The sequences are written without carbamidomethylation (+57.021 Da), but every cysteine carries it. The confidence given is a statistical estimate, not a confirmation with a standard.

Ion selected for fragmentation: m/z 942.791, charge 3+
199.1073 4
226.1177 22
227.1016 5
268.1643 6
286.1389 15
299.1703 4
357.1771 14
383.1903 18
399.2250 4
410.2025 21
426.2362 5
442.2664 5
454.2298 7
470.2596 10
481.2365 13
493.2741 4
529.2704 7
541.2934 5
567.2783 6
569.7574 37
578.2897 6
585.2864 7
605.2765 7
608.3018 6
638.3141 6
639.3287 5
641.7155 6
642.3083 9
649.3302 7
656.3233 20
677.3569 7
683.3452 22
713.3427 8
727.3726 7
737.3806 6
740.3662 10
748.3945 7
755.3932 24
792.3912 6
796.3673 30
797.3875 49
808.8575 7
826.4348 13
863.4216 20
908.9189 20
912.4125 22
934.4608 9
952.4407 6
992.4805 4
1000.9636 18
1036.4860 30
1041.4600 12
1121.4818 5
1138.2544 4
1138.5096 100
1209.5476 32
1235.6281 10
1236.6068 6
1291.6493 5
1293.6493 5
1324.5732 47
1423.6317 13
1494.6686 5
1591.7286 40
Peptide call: GLDLADAVAPSPQPAVDAPEDGGPGPQER
Estimated confidence: firm
PTMs: none
Calculated monoisotopic mass: 2825.3468 Da
Share of listed intensity explained: 83%
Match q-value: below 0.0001
Protein: Inverted formin 2 (A0A8C0MC85)
Position in protein: 1079-1107
Matched peaks:
  1138.5096 y11
  797.3875 y8
  1324.5732 y13
  1591.7286 y16
  569.7574 y11^2
  1209.5476 y12
  1036.4860 y21^2
  796.3673 y16^2
  755.3932 b8
  226.1177 int PQ
  912.4125 y9
  683.3452 y6
  410.2025 int PSPQ
  908.9189 y18^2
  656.3233 b7
  1000.9636 y20^2
  383.1903 int PAVD
  286.1389 b3
  357.1771 int ADAV
  826.4348 b9
  1423.6317 y14
  1041.4600 y10
  1235.6281 b13
  740.3662 y7
  470.2596 b5
  529.2704 y4
  585.2864 b6
  605.2765 y12^2
  454.2298 int PAVDA
  952.4407 y19^2
  737.3806 b8-H2O
  608.3018 int PQPAVD
  638.3141 b7-H2O
  268.1643 int VAP
  578.2897 int PSPQPA
  567.2783 b6-H2O
  227.1016 int PE
  442.2664 a5
  1494.6686 y15
  1121.4818 y11-NH3
  199.1073 int PE-CO
  493.2741 int PQPAV
  399.2250 b4

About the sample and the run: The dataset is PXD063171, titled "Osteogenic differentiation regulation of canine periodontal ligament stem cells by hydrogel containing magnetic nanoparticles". Sampled organism(s): Canis lupus lupus. Experimental condition: material: periodontal ligament stem cells. Digestion protease: trypsin. Measurements were performed with Q Exactive as the instrument.